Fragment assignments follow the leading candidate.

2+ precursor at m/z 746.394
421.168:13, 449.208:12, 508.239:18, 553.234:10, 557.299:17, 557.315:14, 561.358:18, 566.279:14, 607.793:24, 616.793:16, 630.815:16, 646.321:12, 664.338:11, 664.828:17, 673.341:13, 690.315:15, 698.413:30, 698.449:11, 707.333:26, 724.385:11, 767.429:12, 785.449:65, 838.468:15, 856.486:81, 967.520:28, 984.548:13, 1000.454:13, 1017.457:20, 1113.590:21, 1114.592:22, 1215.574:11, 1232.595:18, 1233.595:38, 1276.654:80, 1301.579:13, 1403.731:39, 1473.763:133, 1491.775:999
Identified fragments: y5 (561.358), y6 (698.413), y7 (785.449), y8 (856.486), y9 (984.548), y10 (1113.590), y10++ (557.299), y11 (1276.654), b4 (508.239), b6 (707.333), b10++ (566.279), b11 (1232.595), b11++ (616.793), b12++ (673.341), y7-H2O (767.429), y8-H2O (838.468), y9-NH3 (967.520), b6-NH3 (690.315), b9-H2O (1000.454), b11-NH3 (1215.574), b11-H2O++ (607.793), b12-H2O++ (664.338), b12-NH3++ (664.828), precursor (1491.775), YEQ internal (421.168), y10 iso1 (1114.592)
Shortlist:
  SKYEQASHSLTIK, secure, 99%
PTMs: none
Monoisotopic mass: 1490.7729 Da
Explained intensity: 83%
Neutral mass: 1490.773 Da
Order not shown by the fragments: S1-K2, S9-L10

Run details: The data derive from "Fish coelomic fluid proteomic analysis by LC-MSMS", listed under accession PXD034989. Protease used: trypsin. Instrument for these spectra: timsTOF Pro.